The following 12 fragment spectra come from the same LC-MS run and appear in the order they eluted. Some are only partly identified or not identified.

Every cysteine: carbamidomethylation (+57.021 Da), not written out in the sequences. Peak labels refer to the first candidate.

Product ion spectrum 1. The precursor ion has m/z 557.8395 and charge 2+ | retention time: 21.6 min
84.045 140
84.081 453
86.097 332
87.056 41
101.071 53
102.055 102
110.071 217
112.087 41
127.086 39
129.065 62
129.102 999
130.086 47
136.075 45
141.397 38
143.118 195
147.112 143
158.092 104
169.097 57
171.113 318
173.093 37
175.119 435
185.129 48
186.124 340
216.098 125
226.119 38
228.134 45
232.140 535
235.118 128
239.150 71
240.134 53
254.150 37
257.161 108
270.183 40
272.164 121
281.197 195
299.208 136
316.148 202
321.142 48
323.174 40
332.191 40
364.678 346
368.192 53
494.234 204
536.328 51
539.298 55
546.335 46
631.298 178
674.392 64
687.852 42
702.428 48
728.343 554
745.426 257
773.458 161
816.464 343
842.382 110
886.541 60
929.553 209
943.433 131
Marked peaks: 175.12 y1+, 546.34 y4+, 674.39 y5+, 745.43 y6+, 816.46 y7+, 929.55 y8+, 186.12 b2+, 299.21 b3+, 158.09 y1-NH3+, 169.10 b2-NH3+, 281.20 b3-H2O+, 84.05 imm Q-NH3, 84.08 imm K-NH3, 86.10 imm L/I, 101.07 imm Q, 112.09 imm R-NH3
Top candidate: GKLAAQSK[Carbamyl]LR - 90%
Modified residues: carbamylation on K8
Elemental formula: C47H87N17O14
Stretches of unproven order: G1-K2, S7-L9

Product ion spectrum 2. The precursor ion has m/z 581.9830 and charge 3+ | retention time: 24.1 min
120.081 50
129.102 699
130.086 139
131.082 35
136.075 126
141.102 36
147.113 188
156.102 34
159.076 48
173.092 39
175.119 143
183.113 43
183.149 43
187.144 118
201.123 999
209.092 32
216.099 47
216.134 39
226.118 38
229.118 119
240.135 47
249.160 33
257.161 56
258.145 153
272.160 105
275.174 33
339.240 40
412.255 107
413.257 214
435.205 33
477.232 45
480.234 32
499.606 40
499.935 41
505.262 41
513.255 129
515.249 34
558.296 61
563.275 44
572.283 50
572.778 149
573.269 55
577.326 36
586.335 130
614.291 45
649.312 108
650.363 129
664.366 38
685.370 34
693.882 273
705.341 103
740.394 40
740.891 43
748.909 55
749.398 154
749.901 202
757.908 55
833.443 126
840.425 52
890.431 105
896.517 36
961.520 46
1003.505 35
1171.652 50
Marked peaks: 147.11 y1+, 505.26 y4+, 705.34 y6+, 833.44 y7+, 961.52 y8+, 1171.65 y10+, 586.34 y10++, 650.36 y12++, 693.88 y13++, 757.91 y14++, 229.12 b2+, 129.10 y1-H2O+, 130.09 y1-NH3+, 258.15 y2-H2O+, 577.33 y10-H2O++, 685.37 y13-NH3++, 748.91 y14-H2O++, 749.40 y14-NH3++, 201.12 a2+, 216.10 int. QS, 226.12 int. GAP, 339.24 int. PLK, 749.90 y14-NH3++ isotope
Top candidate: DIQSGAPLKKAETQEK isolated at M+1 - 98%
Modified residues: none
Elemental formula: C74H127N21O27
Protein's organism: Dreissena polymorpha
Stretches of unproven order: D1-I2, G5-A6, P7-L8, A11-E12, T13-E15

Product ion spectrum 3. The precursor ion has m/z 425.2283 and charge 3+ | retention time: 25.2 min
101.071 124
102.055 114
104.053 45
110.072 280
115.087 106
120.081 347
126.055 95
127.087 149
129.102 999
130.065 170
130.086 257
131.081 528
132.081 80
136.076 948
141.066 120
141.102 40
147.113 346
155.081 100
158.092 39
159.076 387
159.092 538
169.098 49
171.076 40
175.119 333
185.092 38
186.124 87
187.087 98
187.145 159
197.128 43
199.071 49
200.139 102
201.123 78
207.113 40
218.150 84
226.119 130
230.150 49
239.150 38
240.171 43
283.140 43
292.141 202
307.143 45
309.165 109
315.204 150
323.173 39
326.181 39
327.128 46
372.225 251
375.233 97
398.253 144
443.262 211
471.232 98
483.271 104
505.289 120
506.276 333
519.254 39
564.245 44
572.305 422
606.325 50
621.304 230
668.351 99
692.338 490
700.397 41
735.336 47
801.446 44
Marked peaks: 147.11 y1+, 218.15 y2+, 315.20 y3+, 372.23 y4+, 443.26 y5+, 606.33 y6+, 309.17 b2+, 505.29 b4+, 668.35 b5+, 129.10 y1-H2O+, 130.09 y1-NH3+, 200.14 y2-H2O+, 201.12 y2-NH3+, 292.14 b2-NH3+, 471.23 b8-H2O++, 226.12 int. AGP, 110.07 imm H, 136.08 imm Y
Top candidate: K[Carbamyl]HPVYYAGPAK - 85%
Modified residues: carbamylation on K1
Elemental formula: C60H88N16O15
Protein's organism: Dreissena polymorpha
Stretches of unproven order: K1-H2, P3-V4

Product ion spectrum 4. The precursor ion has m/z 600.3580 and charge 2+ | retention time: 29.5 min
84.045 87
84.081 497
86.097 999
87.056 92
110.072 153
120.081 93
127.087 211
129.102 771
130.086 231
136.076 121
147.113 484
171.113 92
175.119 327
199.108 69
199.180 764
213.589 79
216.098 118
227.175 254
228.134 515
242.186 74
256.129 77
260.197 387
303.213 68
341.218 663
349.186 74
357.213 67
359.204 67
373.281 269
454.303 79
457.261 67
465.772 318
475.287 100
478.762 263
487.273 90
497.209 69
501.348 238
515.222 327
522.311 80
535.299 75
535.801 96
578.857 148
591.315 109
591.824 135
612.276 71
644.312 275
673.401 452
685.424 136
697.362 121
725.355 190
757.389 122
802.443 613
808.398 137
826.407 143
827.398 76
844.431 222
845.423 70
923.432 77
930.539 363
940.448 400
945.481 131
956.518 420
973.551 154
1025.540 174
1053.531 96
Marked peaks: 175.12 y1+, 303.21 y2+, 501.35 y4+, 673.40 y6+, 802.44 y7+, 973.55 y8+, 487.27 y8++, 227.18 b2+, 956.52 y8-NH3+, 478.76 y8-NH3++, 535.30 y9-NH3++, 199.18 a2+, 84.05 imm E-H2O, 84.08 imm K-NH3, 86.10 imm L/I, 535.80 y9-NH3++ isotope
Top candidate: LIK[Carbamyl]EGDVVKR - 70% or [Carbamyl]-LIKEGDVVKR - 15%
The doubt is over which residue is modified.
Protein's organism: Dreissena polymorpha

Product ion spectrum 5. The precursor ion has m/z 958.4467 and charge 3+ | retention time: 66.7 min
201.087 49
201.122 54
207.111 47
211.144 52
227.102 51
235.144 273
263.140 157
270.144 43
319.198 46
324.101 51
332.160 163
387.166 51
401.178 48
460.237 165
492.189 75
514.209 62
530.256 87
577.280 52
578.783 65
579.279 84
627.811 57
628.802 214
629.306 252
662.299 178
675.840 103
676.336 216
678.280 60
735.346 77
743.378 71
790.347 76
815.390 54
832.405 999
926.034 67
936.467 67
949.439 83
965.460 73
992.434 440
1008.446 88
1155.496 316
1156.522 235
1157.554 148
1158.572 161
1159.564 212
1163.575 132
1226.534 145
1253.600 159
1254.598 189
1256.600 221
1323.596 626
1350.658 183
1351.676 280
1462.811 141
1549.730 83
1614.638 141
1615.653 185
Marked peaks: 319.20 y3+, 577.28 y5+, 735.35 y7+, 832.41 y8+, 992.43 y9+, 1155.50 y10+, 1226.53 y11+, 1323.60 y12+, 662.30 y12++, 263.14 b2+, 1163.58 b10+, 1549.73 b13+, 201.12 y2-NH3+, 790.35 b7-NH3+, 235.14 a2+, 201.09 int. AE, 227.10 int. EP, 324.10 int. YC, 332.16 int. PAY, 387.17 int. EWA, 492.19 int. PAYC
Top candidate: VYEGNMLKVEWAEPAYCPSAEETAK isolated at M+1 - 90%
Modified residues: only the fixed ones
Elemental formula: C127H190N30O42S2
Protein's organism: Dreissena polymorpha
Stretches of unproven order: V1-Y2, E3-E10, W11-E13, S19-A20, T23-K25

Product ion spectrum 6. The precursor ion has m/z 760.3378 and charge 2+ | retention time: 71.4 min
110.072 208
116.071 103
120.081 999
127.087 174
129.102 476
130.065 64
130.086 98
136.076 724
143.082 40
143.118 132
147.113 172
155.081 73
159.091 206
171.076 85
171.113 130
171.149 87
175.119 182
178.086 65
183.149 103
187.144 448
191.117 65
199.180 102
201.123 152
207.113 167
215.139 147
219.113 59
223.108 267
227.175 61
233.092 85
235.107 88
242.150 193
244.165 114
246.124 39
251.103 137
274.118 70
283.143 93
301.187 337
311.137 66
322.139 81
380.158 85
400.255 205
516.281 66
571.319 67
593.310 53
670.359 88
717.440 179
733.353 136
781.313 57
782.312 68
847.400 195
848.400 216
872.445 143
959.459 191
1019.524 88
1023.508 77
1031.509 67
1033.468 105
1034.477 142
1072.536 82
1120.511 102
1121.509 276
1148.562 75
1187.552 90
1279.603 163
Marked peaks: 147.11 y1+, 244.17 y2+, 301.19 y3+, 400.26 y4+, 733.35 y7+, 847.40 y8+, 1033.47 y9+, 1120.51 y10+, 251.10 b2+, 129.10 y1-H2O+, 130.09 y1-NH3+, 233.09 b2-H2O+, 380.16 b3-H2O+, 223.11 a2+, 127.09 int. GP-CO, 155.08 int. GP, 207.11 int. SF-CO, 235.11 int. SF, 246.12 int. SW-CO, 274.12 int. SW, 322.14 int. SFS, 120.08 imm F, 136.08 imm Y, 159.09 imm W, 848.40 y8+ isotope, 1034.48 y9+ isotope, 1121.51 y10+ isotope
Top candidate: YSFSWNSMDVGPK isolated at M+2 - 85%
Modified residues: none
Elemental formula: C69H96N16O21S
Protein's organism: Dreissena polymorpha
Stretches of unproven order: Y1-S2, S7-D9

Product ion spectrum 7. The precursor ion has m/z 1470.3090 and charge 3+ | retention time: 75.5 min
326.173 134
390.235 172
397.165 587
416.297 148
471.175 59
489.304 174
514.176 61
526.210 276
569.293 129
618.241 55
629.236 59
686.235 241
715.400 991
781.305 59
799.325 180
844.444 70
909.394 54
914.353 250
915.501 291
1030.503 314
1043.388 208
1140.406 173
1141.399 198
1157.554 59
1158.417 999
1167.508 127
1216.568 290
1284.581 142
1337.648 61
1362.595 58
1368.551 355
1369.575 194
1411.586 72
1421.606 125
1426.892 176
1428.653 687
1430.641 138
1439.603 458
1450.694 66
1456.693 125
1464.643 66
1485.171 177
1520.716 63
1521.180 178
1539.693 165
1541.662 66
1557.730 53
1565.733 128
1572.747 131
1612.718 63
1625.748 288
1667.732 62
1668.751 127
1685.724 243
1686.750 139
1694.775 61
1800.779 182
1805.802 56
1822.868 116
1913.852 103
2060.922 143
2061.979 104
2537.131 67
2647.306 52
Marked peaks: 390.24 y3+, 489.30 y4+, 715.40 y6+, 844.44 y7+, 1030.50 y9+, 1216.57 y11+, 1428.65 y13+, 1685.72 y15+, 1800.78 y16+, 1913.85 y17+, 2060.92 y18+, 1485.17 y25++, 1625.75 y28++, 397.17 b3+, 526.21 b4+, 686.24 b5+, 799.33 b6+, 914.35 b7+, 1043.39 b8+, 1158.42 b9+, 1368.55 b11+, 1439.60 b12+, 1539.69 y14-NH3+, 1667.73 y15-H2O+, 1668.75 y15-NH3+, 781.31 b6-H2O+, 1140.41 b9-H2O+, 1421.61 b12-H2O+, 326.17 int. DPI, 471.18 int. PEDE, 514.18 int. PDADD, 569.29 int. PEVKD, 618.24 int. PEDEF, 1141.40 b9-H2O+ isotope
Top candidate: CHVECLDEDPIAPEDEFYKFLDEQPDADDAEPEVKDK isolated at M+1 - 99%
Modified residues: only the fixed ones
Elemental formula: C190H279N45O72S2
Stretches of unproven order: C1-V3, P10-I11, P13-K19, E23-Q24, P25-D26, A27-D28, D29-A30, P32-E33, K35-K37

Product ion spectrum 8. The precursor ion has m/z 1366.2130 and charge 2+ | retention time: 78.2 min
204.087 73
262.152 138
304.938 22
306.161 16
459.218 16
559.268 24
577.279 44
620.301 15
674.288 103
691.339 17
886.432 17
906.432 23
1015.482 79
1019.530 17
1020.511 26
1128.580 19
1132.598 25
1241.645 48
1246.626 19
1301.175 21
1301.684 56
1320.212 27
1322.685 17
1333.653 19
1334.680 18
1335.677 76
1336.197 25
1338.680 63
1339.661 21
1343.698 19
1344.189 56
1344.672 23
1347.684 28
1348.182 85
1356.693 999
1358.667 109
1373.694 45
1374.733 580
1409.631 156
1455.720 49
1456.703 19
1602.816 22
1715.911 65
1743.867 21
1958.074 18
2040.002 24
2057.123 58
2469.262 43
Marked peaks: 262.15 y2+, 620.30 y6+, 691.34 y7+, 906.43 y9+, 1019.53 y10+, 1132.60 y11+, 1246.63 y12+, 1374.73 y13+, 1602.82 y15+, 1715.91 y16+, 1958.07 y18+, 2057.12 y19+, 1301.18 y23++, 559.27 b4+, 674.29 b5+, 886.43 b7+, 1015.48 b8+, 1128.58 b9+, 1241.65 b10+, 1356.69 b11+, 2469.26 b22+, 1338.68 b11-H2O+, 1339.66 b11-NH3+, 1301.68 y23++ isotope
Top candidate: EICRDVLEILDKNLISQAATGESR isolated at M+1 - 99%
Modified residues: only the fixed ones
Elemental formula: C114H196N34O41S
Protein's organism: Dreissena polymorpha
Stretches of unproven order: I2-R4, S16-Q17, A19-E22, S23-R24

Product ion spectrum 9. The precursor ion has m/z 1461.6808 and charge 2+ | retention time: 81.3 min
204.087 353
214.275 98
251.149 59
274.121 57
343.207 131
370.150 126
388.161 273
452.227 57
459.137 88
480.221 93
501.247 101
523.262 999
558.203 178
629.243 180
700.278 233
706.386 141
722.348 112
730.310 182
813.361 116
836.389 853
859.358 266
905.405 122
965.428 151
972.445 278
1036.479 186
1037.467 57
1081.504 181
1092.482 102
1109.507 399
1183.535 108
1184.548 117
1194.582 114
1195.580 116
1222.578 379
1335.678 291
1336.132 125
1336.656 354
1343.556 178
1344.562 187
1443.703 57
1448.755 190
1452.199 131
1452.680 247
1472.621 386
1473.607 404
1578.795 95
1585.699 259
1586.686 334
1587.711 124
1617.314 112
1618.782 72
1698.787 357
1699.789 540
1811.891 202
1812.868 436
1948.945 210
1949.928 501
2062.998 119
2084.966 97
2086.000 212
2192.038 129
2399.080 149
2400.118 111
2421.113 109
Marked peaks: 452.23 y3+, 523.26 y4+, 836.39 y7+, 965.43 y8+, 1036.48 y9+, 1183.54 y10+, 1343.56 y11+, 1472.62 y12+, 1585.70 y13+, 1698.79 y14+, 1811.89 y15+, 1948.95 y16+, 388.16 b3+, 501.25 b4+, 730.31 b6+, 859.36 b7+, 972.45 b8+, 1109.51 b9+, 1222.58 b10+, 1335.68 b11+, 1448.76 b12+, 2084.97 b17+, 370.15 b3-H2O+, 1092.48 b9-NH3+, 1081.50 a9+, 251.15 int. HL, 480.22 int. HLND, 1184.55 y10+ isotope, 1344.56 y11+ isotope, 1699.79 y14+ isotope
Top candidate: YSHLNDELHLLIECFAEPTDAYNR isolated at M+2 - 99%
Modified residues: only the fixed ones
Elemental formula: C129H190N34O42S
Protein's organism: Dreissena polymorpha
Stretches of unproven order: Y1-H3, N5-D6, P18-D20, Y22-R24

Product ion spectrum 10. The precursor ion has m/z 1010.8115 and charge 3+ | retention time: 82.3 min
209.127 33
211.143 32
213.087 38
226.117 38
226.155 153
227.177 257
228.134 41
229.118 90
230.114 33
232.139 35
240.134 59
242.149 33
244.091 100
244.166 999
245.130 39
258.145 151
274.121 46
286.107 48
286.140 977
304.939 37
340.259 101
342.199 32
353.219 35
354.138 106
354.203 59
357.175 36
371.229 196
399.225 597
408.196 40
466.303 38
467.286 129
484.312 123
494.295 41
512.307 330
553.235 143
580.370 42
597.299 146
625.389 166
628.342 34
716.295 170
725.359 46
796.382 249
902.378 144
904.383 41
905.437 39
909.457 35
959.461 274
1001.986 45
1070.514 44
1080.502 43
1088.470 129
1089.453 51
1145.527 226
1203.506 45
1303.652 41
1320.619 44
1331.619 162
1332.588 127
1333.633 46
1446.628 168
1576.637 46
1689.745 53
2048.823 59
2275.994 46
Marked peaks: 244.17 y2+, 597.30 y5+, 725.36 y6+, 796.38 y7+, 959.46 y8+, 1145.53 y9+, 1331.62 y10+, 1446.63 y11+, 1689.75 y13+, 1089.45 y17++, 1203.51 y19++, 286.14 b3+, 399.23 b4+, 512.31 b5+, 625.39 b6+, 226.16 y2-H2O+, 494.30 b5-H2O+, 258.15 a3+, 371.23 a4+, 484.31 a5+, 213.09 int. DP, 227.18 int. IL, 229.12 int. DI, 244.09 int. EN, 340.26 int. ILI, 354.14 int. HTD
Top candidate: GDILILLDQ[Deamidated]TEENEDWWYAQHTDPK - 45% or GDILILLDQTEEN[Deamidated]EDWWYAQHTDPK - 30% or GDILILLDQTEENEDWWYAQHTDPK isolated at M+1 - 15%
A deamidated peptide is hard to tell from a heavier isotope of the unmodified one.
Protein's organism: Dreissena polymorpha

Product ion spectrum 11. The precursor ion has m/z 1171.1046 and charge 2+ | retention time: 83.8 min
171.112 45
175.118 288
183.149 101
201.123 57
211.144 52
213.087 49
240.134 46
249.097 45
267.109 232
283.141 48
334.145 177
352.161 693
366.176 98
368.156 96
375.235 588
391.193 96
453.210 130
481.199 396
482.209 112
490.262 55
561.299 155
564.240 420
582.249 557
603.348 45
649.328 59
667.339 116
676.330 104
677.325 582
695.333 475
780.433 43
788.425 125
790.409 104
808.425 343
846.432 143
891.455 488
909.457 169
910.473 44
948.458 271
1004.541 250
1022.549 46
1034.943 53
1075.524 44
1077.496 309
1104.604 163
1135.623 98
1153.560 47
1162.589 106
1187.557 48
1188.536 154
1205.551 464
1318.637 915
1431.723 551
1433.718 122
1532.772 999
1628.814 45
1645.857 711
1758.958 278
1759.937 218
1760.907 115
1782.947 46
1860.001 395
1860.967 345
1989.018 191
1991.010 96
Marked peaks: 175.12 y1+, 375.24 y3+, 490.26 y4+, 603.35 y5+, 788.43 y7+, 948.46 y8+, 1077.50 y9+, 1205.55 y10+, 1318.64 y11+, 1431.72 y12+, 1532.77 y13+, 1645.86 y14+, 1758.96 y15+, 1860.00 y16+, 1989.02 y17+, 352.16 b3+, 481.20 b4+, 582.25 b5+, 695.33 b6+, 808.43 b7+, 909.46 b8+, 1022.55 b9+, 1135.62 b10+, 1187.56 y10-H2O+, 1188.54 y10-NH3+, 1628.81 y14-NH3+, 334.15 b3-H2O+, 564.24 b5-H2O+, 677.33 b6-H2O+, 790.41 b7-H2O+, 891.46 b8-H2O+, 1004.54 b9-H2O+, 453.21 a4+, 667.34 a6+, 201.12 int. SI, 249.10 int. HE-H2O, 267.11 int. HE, 366.18 int. VHE, 368.16 int. HET
Top candidate: DVHETLLTILQECGQLDSIR isolated at M+1 - 99%
Modified residues: only the fixed ones
Elemental formula: C99H166N28O35S
Protein's organism: Dreissena polymorpha
Stretches of unproven order: D1-H3, G14-Q15, S18-I19

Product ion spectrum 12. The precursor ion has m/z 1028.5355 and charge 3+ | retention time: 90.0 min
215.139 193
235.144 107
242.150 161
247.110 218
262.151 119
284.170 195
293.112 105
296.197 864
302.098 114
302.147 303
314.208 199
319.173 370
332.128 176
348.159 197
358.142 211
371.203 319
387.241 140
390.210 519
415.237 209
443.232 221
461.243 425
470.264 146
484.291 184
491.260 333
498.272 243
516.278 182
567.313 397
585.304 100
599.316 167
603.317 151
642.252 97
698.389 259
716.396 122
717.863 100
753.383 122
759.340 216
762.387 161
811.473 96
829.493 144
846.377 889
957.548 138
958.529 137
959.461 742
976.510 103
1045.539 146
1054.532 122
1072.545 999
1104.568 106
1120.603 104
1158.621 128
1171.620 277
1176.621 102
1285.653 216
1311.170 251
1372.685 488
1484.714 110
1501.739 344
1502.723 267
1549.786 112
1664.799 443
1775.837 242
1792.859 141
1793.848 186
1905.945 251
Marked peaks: 284.17 y2+, 371.20 y3+, 484.29 y4+, 599.32 y5+, 759.34 y6+, 846.38 y7+, 959.46 y8+, 1072.55 y9+, 1171.62 y10+, 1285.65 y11+, 1372.69 y12+, 1501.74 y13+, 1664.80 y14+, 1792.86 y15+, 1905.95 y16+, 1311.17 y23++, 215.14 b2+, 314.21 b3+, 461.24 b4+, 762.39 b7+, 976.51 b9+, 1176.62 b11+, 1054.53 y9-H2O+, 1775.84 y15-NH3+, 296.20 b3-H2O+, 443.23 b4-H2O+, 698.39 b7-CH4SO+, 811.47 b8-CH4SO+, 1045.54 b10-H2O+, 1158.62 b11-H2O+, 242.15 int. LQ, 247.11 int. VM[Oxidation], 293.11 int. YE, 348.16 int. TVM[Oxidation], 415.24 int. PGFI, 516.28 int. PGFIT, 603.32 int. PGFITS, 1793.85 y15+ isotope
Top candidate: LTVM[Oxidation]PGFITSILQYESNVLLSCDISHK isolated at M+2 - 99%
Modified residues: oxidation on M4
Elemental formula: C137H221N33O43S2
Protein's organism: Dreissena polymorpha
Stretches of unproven order: L1-T2, P5-F7, I8-T9, S10-I11, H26-K27

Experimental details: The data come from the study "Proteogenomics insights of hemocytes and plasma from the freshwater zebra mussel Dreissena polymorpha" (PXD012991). Species of origin: Dreissena polymorpha. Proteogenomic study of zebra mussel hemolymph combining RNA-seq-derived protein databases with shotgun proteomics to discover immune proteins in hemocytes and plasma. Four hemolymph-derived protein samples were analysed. The peptides come from proteins digested with trypsin. The peptides were measured on Q Exactive.